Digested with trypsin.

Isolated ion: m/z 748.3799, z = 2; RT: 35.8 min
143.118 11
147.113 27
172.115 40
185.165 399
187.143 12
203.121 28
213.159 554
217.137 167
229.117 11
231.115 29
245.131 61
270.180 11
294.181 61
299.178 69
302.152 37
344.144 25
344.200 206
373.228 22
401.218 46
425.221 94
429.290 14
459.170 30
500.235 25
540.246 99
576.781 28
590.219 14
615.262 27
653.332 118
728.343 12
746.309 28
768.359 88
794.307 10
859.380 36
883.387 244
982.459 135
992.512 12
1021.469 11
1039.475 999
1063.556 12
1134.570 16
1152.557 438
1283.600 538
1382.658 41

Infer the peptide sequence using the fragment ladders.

The precursor m/z of 748.3799 at charge 2+ translates to a neutral mass of 1494.745 Da.

From a start of water plus a proton (19.018), the y ions read from the C-terminal end:
y1 147.113: +128.095 = K
y2 294.181: +147.068 = F
y3 425.221: +131.040 = M
y4 540.246: +115.025 = D
y5 653.332: +113.086 = L/I
y6 768.359: +115.027 = D
y7 883.387: +115.028 = D
y8 982.459: +99.072 = V
y9 1039.475: +57.016 = G
y10 1152.557: +113.082 = L/I
y11 1283.600: +131.043 = M
y12 1382.658: +99.058 = V
Step from the final y ion to the whole peptide (MH+): 113.09 = L/I

b series | from N-terminus | start H+ (1.007):
b2 213.159: +212.152 = possibly L/I + V (order not shown)
b3 344.200: +131.041 = M

This spectrum was matched to IVMLGVDDLDMFK, which has a computed mass of 1494.746 Da. Note that the steps do not separate L from I.

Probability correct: 0.99
Explained peaks: 147.113 (y1) | 185.165 (a2) | 203.121 (internal VM-CO) | 213.159 (b2) | 217.137 (internal ML-CO) | 229.117 (internal DL) | 231.115 (internal VM) | 245.131 (internal ML) | 270.180 (internal LGV) | 294.181 (y2) | 302.152 (internal MLG) | 344.144 (internal DDL) | 344.200 (b3) | 401.218 (internal VMLG) | 425.221 (y3) | 459.170 (internal DDLD) | 540.246 (y4) | 576.781 (y10 2+) | 653.332 (y5) | 768.359 (y6) | 883.387 (y7) | 982.459 (y8) | 1021.469 (y9-H2O) | 1039.475 (y9) | 1152.557 (y10) | 1283.600 (y11) | 1382.658 (y12)